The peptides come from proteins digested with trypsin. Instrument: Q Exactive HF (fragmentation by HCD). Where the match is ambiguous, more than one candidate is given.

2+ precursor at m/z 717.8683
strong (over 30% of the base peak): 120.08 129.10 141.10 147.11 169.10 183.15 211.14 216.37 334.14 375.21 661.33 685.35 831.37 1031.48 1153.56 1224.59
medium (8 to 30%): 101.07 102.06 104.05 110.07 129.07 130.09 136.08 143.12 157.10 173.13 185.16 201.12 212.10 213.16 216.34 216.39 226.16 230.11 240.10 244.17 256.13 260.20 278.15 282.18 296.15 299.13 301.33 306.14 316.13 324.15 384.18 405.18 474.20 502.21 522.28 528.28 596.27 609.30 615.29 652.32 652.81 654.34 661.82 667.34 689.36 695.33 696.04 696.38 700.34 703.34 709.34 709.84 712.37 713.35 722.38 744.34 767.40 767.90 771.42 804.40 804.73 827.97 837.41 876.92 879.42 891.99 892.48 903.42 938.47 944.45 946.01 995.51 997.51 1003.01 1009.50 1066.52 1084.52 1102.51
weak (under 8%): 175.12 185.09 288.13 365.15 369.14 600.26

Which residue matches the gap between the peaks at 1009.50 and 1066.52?
The two peaks differ by 57.02; this matches glycine (G), residue mass 57.02.

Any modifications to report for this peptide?
No reportable modification.

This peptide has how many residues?
Peptide length = 14 residues.

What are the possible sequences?
LPASGATDISFPMK (confidence 0.99)

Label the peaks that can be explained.
- immonium M, 104.05
- immonium F, 120.08
- y1-H2O, 129.10
- y1-NH3, 130.09
- y1, 147.11
- a2, 183.15
- b2, 211.14
- internal GAT-H2O, 212.10
- internal GAT, 230.11
- internal PAS, 256.13
- y2, 278.15
- b3, 282.18
- y3, 375.21
- internal PASGA, 384.18
- y4, 522.28
- y5, 609.30
- y13-H2O++, 652.32
- y13-NH3++, 652.81
- y13++, 661.33
- a8, 685.35
- b8-H2O, 695.33
- b8, 713.35
- y7, 837.41
- y8, 938.47
- y9, 1009.50
- y10, 1066.52
- y11, 1153.56
- y12, 1224.59

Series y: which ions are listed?
y1, y2, y3, y4, y5, y7, y8, y9, y10, y11, y12 and y13.

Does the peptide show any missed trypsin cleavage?
None present.

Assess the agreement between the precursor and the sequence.
With a calculated m/z of 717.8685, the error comes to -0.3 ppm.

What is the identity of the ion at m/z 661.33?
The signal at m/z 661.33 is annotated y13++: the last 13 residues (PASGATDISFPMK), charge 2+.